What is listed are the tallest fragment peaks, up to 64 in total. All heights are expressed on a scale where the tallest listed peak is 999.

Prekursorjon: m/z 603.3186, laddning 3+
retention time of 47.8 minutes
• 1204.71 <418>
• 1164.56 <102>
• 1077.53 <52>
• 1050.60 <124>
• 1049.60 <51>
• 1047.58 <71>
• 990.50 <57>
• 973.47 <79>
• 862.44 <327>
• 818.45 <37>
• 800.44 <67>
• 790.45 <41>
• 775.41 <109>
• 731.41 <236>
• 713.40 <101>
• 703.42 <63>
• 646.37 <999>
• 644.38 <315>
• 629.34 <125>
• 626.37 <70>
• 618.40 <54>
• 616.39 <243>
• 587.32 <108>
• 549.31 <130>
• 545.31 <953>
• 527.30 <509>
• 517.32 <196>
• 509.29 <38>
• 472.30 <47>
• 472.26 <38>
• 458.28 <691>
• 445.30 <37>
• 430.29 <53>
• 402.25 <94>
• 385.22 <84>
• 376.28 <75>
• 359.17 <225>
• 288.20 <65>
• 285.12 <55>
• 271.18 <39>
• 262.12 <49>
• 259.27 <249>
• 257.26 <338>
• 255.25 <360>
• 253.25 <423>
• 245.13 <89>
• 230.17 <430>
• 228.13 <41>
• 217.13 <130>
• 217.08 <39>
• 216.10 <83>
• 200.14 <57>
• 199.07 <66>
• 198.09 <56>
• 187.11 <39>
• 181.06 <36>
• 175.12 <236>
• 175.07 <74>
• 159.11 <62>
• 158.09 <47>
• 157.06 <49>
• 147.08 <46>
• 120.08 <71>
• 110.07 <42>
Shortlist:
  (tmt)-K(succ)SVSSQSEPFNLR | 90%
Elemental formula: C75[13C]4H127N20[15N]O27
Precursor mass error: +1.4 ppm
Intensity explained: 75%
Bond coverage: 12 of 12
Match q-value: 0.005
Organism: Pisum sativum
Neutral mass: 1806.934 Da
Fragment annotation:
mz,ion
120.08,immonium F
147.08,internal SS-28
157.06,internal SS-18
158.09,y1-17
159.11,internal SV-28
175.07,internal SS
175.12,y1
187.11,internal SV
198.09,internal SQ-18
199.07,internal SE-18
200.14,internal NL-28
216.10,internal SQ
217.08,internal SE
217.13,internal PF-28
228.13,internal NL
230.17,intact tag
245.13,internal PF
262.12,internal FN
271.18,y2-17
288.20,y2
359.17,internal PFN
385.22,y3-17
402.25,y3
430.29,a1
458.28,b1
472.26,internal PFNL
517.32,a2
527.30,b2-18
545.31,b2
549.31,y4
616.39,a3
626.37,b3-18
629.34,y5-17
644.38,b3
646.37,y5
703.42,a4
713.40,b4-18
731.41,b4
775.41,y6
790.45,a5
800.44,b5-18
818.45,b5
862.44,y7
973.47,y8-17
990.50,y8
1077.53,y9
1164.56,y10

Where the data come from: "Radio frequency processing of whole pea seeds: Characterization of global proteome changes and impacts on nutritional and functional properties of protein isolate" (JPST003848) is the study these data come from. Species: Lathyrus oleraceus subsp. oleraceus. Enzyme: trypsin. Mass spectrometer: Q Exactive.